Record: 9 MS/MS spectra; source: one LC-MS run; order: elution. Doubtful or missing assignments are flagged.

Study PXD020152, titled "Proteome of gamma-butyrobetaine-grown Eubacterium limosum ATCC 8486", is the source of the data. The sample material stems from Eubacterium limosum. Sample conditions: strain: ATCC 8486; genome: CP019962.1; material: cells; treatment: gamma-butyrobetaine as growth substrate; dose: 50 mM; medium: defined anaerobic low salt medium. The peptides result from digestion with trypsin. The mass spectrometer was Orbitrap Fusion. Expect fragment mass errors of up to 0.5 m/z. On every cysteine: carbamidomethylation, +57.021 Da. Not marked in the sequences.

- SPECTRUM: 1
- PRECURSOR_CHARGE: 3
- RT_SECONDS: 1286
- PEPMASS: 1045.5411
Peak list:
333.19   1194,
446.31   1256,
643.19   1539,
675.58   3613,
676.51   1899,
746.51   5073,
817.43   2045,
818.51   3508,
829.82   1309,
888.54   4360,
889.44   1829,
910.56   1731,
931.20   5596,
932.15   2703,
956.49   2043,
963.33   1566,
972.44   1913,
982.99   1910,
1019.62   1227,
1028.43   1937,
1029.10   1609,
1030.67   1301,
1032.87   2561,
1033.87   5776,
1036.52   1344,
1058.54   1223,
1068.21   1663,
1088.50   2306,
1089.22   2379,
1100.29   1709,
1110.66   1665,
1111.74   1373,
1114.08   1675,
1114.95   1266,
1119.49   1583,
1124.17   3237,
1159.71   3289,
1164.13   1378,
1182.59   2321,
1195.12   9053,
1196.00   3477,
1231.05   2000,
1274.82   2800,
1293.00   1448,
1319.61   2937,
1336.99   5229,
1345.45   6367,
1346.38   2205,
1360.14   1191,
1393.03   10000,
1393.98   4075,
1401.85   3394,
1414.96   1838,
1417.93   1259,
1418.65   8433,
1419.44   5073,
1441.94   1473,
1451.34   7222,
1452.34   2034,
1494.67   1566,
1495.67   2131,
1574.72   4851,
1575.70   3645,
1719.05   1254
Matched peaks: 333.19 = y3 | 446.31 = y4 | 675.58 = y6 | 746.51 = y7 | 817.43 = y8 | 888.54 = y9 | 1058.54 = y11 | 1274.82 = y13 | 1119.49 = b10 | 1319.61 = b12 | 1418.65 = b13 | 1574.72 = b15 | 931.20 = b18²⁺ | 1088.50 = b21²⁺ | 1124.17 = b22²⁺ | 1159.71 = b23²⁺ | 1195.12 = b24²⁺ | 1231.05 = b25²⁺ | 1345.45 = b27²⁺ | 1401.85 = b28²⁺ | 1451.34 = b29²⁺ | 1393.03 = b28-H2O²⁺ | 676.51 = y6+i | 889.44 = y9+i | 1575.70 = b15+i
Likeliest peptide: QIAPNYGFEVEAVGVTNASEVAAAAQTLVSK
Confidence: probable, 90%
Formula: C138H220N36O47
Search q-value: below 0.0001

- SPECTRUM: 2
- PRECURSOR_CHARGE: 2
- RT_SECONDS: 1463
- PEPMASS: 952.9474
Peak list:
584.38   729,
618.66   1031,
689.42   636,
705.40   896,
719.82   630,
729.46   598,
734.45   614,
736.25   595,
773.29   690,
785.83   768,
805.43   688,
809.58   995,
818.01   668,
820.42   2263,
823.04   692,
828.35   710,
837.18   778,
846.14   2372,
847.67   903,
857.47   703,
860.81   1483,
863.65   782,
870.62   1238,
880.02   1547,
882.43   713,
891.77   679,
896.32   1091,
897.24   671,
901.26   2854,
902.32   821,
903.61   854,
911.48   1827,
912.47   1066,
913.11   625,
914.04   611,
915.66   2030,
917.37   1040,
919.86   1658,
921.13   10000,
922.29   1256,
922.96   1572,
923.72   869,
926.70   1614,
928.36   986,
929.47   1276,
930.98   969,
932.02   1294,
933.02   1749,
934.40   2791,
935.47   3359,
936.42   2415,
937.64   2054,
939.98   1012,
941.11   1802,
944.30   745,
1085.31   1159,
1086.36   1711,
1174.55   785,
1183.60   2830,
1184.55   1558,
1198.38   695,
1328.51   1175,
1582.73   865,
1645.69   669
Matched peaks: 820.42 = y8 | 934.40 = y9 | 1328.51 = y12 | 846.14 = y16²⁺ | 896.32 = y17²⁺ | 1085.31 = b10 | 1645.69 = b16 | 880.02 = b17²⁺ | 705.40 = y7-H2O | 917.37 = y9-NH3 | 1174.55 = y11-NH3
Likeliest peptide: ITGM[Oxidation]TGHQENPGSGFDLK
Confidence: probable, 90%
Formula: C80H125N23O29S
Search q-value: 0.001

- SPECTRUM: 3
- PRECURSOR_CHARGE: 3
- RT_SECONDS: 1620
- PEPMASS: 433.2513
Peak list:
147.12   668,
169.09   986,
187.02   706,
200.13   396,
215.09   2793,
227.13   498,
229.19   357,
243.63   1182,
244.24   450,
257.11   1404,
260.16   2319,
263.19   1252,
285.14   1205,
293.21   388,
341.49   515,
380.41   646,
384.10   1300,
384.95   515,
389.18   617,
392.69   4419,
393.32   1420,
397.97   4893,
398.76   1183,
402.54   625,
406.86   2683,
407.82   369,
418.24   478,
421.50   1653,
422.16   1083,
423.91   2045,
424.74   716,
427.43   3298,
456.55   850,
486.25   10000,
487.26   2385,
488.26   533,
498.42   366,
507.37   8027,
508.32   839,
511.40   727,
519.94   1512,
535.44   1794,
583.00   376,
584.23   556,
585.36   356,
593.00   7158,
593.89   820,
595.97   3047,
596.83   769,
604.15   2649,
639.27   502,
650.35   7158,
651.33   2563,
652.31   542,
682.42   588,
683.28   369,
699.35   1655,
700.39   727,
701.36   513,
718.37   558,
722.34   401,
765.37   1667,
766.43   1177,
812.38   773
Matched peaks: 147.12 = y1 | 260.16 = y2 | 389.18 = y3 | 486.25 = y4 | 243.63 = y4²⁺ | 535.44 = y9²⁺ | 593.00 = y10²⁺ | 229.19 = b2 | 293.21 = b5²⁺ | 699.35 = b6 | 812.38 = b7 | 406.86 = b7²⁺ | 519.94 = b9²⁺ | 397.97 = b7-H2O²⁺ | 427.43 = prec-H2O³⁺ | 487.26 = y4+i | 700.39 = b6+i
Likeliest peptide: IDKLDNLPEIK
Confidence: confident, 99%
Formula: C58H100N14O19
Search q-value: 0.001
Source protein: Adenylosuccinate synthetase (purA, A0AAC9QTB4)
Location: 331-341

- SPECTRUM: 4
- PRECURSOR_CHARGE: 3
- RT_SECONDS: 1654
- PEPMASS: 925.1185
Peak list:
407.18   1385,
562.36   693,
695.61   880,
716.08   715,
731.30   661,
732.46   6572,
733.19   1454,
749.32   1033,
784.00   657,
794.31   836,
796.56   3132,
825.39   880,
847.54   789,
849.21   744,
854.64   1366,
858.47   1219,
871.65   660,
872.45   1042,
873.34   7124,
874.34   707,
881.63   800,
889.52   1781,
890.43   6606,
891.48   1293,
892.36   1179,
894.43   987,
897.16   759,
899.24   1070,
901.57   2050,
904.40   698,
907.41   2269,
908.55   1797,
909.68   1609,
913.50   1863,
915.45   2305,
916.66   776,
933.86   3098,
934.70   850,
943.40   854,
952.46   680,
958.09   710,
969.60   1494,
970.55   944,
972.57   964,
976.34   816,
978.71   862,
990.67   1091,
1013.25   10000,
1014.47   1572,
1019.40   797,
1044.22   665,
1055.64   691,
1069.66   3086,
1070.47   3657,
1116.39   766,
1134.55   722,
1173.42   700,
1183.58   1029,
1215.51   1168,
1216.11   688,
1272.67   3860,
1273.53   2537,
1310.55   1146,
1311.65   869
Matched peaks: 794.31 = y7 | 732.46 = y14²⁺ | 796.56 = y15²⁺ | 933.86 = y18²⁺ | 969.60 = y19²⁺ | 1013.25 = y20²⁺ | 1069.66 = y21²⁺ | 1215.51 = y23²⁺ | 1272.67 = y24²⁺ | 749.32 = b6 | 907.41 = b8 | 1310.55 = b12 | 990.67 = b19²⁺ | 731.30 = b6-H2O | 889.52 = b8-H2O | 890.43 = y17²⁺ or b17²⁺ | 1311.65 = b12+i
Likeliest peptide: TQDYQISASSTKPPM[Oxidation]AGISYGAENLK
Confidence: probable, 90%
Formula: C119H189N31O43S
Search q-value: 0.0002
Source protein: NAD glycohydrolase translocation F5/8 type C domain-containing protein (B2M23_17595, A0AAC9QWY3)
Location: 118-143

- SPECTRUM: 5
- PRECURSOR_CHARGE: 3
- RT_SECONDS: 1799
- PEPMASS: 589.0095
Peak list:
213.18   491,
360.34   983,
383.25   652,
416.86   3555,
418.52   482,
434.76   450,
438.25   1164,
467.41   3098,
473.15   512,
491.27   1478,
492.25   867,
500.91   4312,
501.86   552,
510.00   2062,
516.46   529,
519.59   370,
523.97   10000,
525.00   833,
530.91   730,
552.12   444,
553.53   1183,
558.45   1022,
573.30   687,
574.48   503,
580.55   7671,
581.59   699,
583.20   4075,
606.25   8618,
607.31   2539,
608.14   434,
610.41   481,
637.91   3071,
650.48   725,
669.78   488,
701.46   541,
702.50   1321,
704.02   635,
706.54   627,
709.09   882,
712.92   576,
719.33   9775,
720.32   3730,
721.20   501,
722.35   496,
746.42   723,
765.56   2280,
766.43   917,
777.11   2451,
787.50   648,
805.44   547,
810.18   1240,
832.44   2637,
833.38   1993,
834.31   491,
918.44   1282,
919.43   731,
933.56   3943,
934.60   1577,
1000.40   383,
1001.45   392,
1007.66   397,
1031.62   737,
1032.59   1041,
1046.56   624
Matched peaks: 491.27 = y4 | 606.25 = y5 | 719.33 = y6 | 360.34 = y6²⁺ | 832.44 = y7 | 416.86 = y7²⁺ | 500.91 = y9²⁺ | 558.45 = y10²⁺ | 712.92 = y13²⁺ | 777.11 = y14²⁺ | 213.18 = b2 | 438.25 = b4 | 650.48 = b6 | 765.56 = b7 | 383.25 = b7²⁺ | 933.56 = b9 | 467.41 = b9²⁺ | 1046.56 = b10 | 523.97 = b10²⁺ | 580.55 = b11²⁺ | 637.91 = b12²⁺ | 702.50 = b13²⁺ | 810.18 = b15²⁺ | 473.15 = y4-H2O | 583.20 = prec-H2O³⁺ | 607.31 = y5+i | 720.32 = y6+i | 766.43 = b7+i | 934.60 = b9+i
Likeliest peptide: VIKPVIDPALLDENTK
Confidence: confident, 99%
Formula: C80H137N19O25
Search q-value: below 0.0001
Source protein: S-adenosylmethionine synthase (metK, A0AAC9QVN8)
Location: 217-232

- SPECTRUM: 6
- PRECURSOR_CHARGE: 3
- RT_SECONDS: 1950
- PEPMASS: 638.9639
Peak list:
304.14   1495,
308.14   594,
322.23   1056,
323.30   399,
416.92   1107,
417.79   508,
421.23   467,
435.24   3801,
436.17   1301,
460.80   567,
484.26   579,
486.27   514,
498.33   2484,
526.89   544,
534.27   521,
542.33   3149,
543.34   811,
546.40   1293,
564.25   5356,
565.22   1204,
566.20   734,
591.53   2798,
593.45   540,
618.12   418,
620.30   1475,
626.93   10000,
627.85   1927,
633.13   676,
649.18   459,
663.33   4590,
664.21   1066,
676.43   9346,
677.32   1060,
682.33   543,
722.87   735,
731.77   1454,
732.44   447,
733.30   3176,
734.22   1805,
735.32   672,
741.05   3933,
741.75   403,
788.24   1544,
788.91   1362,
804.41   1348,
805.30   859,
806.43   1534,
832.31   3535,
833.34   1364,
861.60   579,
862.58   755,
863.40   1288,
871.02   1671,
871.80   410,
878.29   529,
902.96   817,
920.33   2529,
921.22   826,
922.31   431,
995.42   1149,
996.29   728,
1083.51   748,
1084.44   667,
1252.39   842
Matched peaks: 304.14 = y2 | 435.24 = y3 | 564.25 = y4 | 663.33 = y5 | 863.40 = y7 | 920.33 = y8 | 460.80 = y8²⁺ | 1083.51 = y9 | 542.33 = y9²⁺ | 804.41 = y15²⁺ | 308.14 = b2 | 620.30 = b6 | 733.30 = b7 | 832.31 = b8 | 416.92 = b8²⁺ | 995.42 = b9 | 498.33 = b9²⁺ | 526.89 = b10²⁺ | 1252.39 = b12 | 626.93 = b12²⁺ | 676.43 = b13²⁺ | 741.05 = b14²⁺ | 806.43 = b15²⁺ | 871.02 = b16²⁺ | 731.77 = b14-H2O²⁺ | 591.53 = b11²⁺ or y10²⁺ | 633.13 = prec-H2O³⁺ | 436.17 = y3+i | 565.22 = y4+i | 664.21 = y5+i | 833.34 = b8+i | 921.22 = y8+i | 996.29 = b9+i
Likeliest peptide: FCPSGAIVYGEAVEMER
Confidence: confident, 99%
Formula: C83H127N21O27S2
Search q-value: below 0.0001

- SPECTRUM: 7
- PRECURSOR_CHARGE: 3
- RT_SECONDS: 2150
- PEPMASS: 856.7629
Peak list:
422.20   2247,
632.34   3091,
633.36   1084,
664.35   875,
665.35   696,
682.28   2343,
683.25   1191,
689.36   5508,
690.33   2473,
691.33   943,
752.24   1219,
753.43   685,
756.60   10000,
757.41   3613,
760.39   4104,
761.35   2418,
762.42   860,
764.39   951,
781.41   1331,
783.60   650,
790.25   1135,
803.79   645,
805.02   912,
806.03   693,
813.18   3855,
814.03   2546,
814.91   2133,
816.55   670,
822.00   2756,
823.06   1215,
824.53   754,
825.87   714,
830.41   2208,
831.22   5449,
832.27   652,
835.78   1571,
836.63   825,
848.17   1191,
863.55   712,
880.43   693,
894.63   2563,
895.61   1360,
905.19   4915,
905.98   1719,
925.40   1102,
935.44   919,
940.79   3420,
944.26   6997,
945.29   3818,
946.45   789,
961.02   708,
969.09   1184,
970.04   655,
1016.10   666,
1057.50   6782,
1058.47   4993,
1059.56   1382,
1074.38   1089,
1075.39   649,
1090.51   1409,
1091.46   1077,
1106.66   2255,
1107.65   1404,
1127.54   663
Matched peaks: 422.20 = y3 | 632.34 = y5 | 689.36 = y6 | 760.39 = y7 | 756.60 = y13²⁺ | 813.18 = y14²⁺ | 894.63 = y15²⁺ | 944.26 = y16²⁺ | 1106.66 = y19²⁺ | 682.28 = b6 | 781.41 = b7 | 1057.50 = b9 | 905.19 = b15²⁺ | 940.79 = b16²⁺ | 969.09 = b17²⁺ | 664.35 = b6-H2O | 764.39 = b7-NH3 | 633.36 = y5+i | 683.25 = b6+i | 690.33 = y6+i | 761.35 = y7+i | 1058.47 = b9+i
Likeliest peptide: ELNPEVVYIPDYYNVAGPIM[Oxidation]QK
Confidence: probable, 90%
Formula: C118H178N26O36S
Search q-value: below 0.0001

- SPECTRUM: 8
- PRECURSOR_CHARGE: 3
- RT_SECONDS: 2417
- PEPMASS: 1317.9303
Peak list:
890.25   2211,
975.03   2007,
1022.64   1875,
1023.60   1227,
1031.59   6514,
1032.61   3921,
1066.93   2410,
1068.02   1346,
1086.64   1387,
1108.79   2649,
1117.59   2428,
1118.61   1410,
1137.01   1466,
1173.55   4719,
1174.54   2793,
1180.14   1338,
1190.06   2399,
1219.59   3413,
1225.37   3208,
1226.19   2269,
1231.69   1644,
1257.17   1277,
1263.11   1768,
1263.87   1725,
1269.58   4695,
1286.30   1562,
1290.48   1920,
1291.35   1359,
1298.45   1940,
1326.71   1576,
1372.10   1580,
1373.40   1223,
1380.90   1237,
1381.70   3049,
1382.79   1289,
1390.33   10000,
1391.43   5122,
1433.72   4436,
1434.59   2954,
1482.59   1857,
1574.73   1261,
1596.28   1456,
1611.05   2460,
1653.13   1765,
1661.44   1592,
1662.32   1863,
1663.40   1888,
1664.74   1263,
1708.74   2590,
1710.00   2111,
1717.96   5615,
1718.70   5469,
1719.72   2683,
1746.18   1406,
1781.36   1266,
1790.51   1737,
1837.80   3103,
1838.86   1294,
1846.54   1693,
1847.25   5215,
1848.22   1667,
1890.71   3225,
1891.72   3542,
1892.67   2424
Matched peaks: 1086.64 = y11 | 1173.55 = y12 | 1574.73 = y16 | 1718.70 = y18 | 1890.71 = y20 | 975.03 = b17²⁺ | 1031.59 = b18²⁺ | 1066.93 = b19²⁺ | 1117.59 = b20²⁺ | 1290.48 = b24²⁺ | 1390.33 = b26²⁺ | 1433.72 = b27²⁺ | 1482.59 = b28²⁺ | 1611.05 = b31²⁺ | 1661.44 = b32²⁺ | 1717.96 = b33²⁺ | 1746.18 = b34²⁺ | 1137.01 = b21-H2O²⁺ | 1708.74 = b33-H2O²⁺ | 1846.54 = y36²⁺ or b36²⁺ | 1174.54 = y12+i | 1719.72 = y18+i
Likeliest peptide: LFEDGAEEVHEM[Oxidation]MEDLGIATGSSDAQSPEGATIGSLIE
Confidence: possible, 45%
Other contenders: LFEDGAEEVHEMM[Oxidation]EDLGIATGSSDAQSPEGATIGSLIE, possible, 40%
Too few site-determining ions to place the modification firmly.
Source protein: Ubiquinone biosynthesis protein COQ7 (B2M23_19825, A0AAC9W4S5)
Location: 83-120

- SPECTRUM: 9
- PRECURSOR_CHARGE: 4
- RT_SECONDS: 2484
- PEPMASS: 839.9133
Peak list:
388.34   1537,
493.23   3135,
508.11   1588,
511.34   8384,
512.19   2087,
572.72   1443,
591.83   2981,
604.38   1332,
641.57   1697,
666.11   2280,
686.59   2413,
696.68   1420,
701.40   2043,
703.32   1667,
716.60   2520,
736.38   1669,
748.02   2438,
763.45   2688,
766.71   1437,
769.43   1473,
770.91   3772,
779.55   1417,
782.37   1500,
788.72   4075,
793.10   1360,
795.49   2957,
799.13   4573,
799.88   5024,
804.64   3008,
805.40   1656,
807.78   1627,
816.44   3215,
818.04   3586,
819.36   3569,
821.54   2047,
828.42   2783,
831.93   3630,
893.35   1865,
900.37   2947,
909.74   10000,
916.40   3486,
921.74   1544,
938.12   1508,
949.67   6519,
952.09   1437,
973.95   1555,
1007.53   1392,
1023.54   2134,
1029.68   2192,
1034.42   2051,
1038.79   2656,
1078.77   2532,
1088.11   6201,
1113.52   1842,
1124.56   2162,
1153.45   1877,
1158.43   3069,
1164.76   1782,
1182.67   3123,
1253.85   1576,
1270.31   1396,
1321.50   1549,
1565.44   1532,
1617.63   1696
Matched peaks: 388.34 = y3 | 572.72 = y5 | 701.40 = y6 | 1182.67 = y11 | 641.57 = y12²⁺ | 511.34 = b6 | 916.40 = b17²⁺ | 1088.11 = b20²⁺ | 1164.76 = y11-H2O | 1270.31 = b24-H2O²⁺ | 909.74 = y16²⁺ or b10 | 973.95 = b18²⁺ or y17²⁺ | 1038.79 = b19²⁺ or b11 | 512.19 = b6+i
Likeliest peptide: SPGGLVPETAEDEQEEYDEVPLTAVEAILQK
Confidence: probable, 90%
Formula: C146H230N34O56
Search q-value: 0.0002